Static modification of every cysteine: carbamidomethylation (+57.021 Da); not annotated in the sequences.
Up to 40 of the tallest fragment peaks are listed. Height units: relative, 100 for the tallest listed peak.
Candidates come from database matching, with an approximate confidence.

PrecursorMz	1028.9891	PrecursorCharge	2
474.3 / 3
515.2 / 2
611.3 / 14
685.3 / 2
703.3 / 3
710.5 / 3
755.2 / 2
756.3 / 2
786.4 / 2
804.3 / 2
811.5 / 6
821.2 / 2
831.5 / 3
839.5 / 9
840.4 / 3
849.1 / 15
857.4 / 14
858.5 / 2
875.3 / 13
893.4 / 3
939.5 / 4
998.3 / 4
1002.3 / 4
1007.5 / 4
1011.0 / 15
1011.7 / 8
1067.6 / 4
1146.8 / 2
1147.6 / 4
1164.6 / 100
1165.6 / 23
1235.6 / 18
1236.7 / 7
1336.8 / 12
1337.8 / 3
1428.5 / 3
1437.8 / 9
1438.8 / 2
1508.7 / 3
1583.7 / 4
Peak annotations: {"474.3": "y4", "611.3": "y5 +H", "710.5": "y6 +V", "811.5": "y7 +T", "939.5": "y8 +Q", "1067.6": "y10 +GA", "1164.6": "y11 +P", "1235.6": "y12 +A", "1336.8": "y13 +T", "1437.8": "y14 +T", "1508.7": "y15 +A", "755.2": "y15²⁺", "849.1": "y17²⁺ +TS", "893.4": "b10", "1583.7": "b17", "1146.8": "y11-H2O", "1147.6": "y11-NH3", "703.3": "b8-H2O", "804.3": "b9-H2O", "875.3": "b10-H2O", "1428.5": "b16-H2O", "1165.6": "y11 iso1", "1236.7": "y12 iso1", "1337.8": "y13 iso1", "1438.8": "y14 iso1"}
Possible peptides:
1. GTSDTSATTAPGAQTVHNQGR | confident, 99%
Modifications: none
Molecular formula: C81H133N29O34
Bond coverage: 12 of 20
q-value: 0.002
Taxon: Saccharomyces cerevisiae
Residues whose order the peaks leave open: G1-D4, T5-S6, G12-A13, N18-R21

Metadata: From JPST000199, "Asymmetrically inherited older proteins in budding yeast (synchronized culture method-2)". The material is from Saccharomyces cerevisiae. Virgin G1 cells cell-surface biotinylated, one synchronized cycle with stable-isotope amino acid labelling of new proteins; mothers and daughters separated; proteins fractionated (24 fractions) and analysed by LC-MS/MS on LTQ Orbitrap. Sample details: run type: fraction series; material: mother cells; time: one synchronized cell cycle from virgin G1 cells; fraction: 16. The protease here was trypsin. These spectra were measured on LTQ Orbitrap. The fragment scans are low resolution (about ±0.5 m/z).